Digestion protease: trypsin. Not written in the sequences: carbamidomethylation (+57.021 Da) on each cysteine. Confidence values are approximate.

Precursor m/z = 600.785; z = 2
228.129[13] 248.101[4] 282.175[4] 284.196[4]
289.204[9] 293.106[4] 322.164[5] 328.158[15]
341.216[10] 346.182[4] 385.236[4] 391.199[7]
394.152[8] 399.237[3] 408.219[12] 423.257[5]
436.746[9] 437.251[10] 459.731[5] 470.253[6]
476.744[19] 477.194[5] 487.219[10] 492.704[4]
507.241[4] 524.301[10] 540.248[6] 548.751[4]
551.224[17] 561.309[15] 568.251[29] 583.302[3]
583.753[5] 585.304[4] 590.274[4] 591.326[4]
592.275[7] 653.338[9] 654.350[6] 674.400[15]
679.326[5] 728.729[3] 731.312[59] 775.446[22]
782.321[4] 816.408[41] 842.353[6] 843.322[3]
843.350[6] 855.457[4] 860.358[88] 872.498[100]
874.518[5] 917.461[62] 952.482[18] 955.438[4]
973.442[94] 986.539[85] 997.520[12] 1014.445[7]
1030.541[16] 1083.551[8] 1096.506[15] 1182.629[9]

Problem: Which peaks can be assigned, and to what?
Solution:
  408.219 y3 +NFK
  568.251 y4 +C
  731.312 y5 +Y
  860.358 y6 +E
  973.442 y7 +L
  487.219 y7^2
  228.129 b2 +NL
  341.216 b3 +L
  470.253 b4 +E
  391.199 y3-NH3
  551.224 y4-NH3
  842.353 y6-H2O
  843.322 y6-NH3
  955.438 y7-H2O
  592.275 precursor-NH3^2

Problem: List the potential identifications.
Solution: NLLEYCNFK [99%]

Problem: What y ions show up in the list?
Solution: y3, y4, y5, y6 and y7.

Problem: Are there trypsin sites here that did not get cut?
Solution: No missed cleavages.

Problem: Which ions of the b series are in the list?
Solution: b2, b3 and b4.

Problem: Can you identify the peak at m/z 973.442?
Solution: m/z 973.442 is due to y7, that is, the last 7 residues (LEYCNFK), charge 1+.